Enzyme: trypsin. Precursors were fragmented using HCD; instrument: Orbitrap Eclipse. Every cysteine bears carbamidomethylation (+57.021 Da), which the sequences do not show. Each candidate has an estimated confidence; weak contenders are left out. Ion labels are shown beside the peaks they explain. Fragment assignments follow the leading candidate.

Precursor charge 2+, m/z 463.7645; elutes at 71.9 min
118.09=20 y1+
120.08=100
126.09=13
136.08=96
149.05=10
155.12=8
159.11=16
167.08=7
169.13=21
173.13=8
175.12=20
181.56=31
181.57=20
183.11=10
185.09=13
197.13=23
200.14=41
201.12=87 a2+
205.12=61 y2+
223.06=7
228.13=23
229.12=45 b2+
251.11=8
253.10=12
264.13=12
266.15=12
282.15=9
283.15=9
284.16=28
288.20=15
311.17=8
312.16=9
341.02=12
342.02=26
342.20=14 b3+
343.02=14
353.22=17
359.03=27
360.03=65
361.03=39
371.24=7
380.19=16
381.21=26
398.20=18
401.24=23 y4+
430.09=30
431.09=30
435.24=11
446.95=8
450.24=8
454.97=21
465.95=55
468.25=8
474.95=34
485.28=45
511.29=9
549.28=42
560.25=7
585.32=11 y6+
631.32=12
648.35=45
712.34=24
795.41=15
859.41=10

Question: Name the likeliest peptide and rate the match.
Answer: DILPSPVSV (confident, 99%)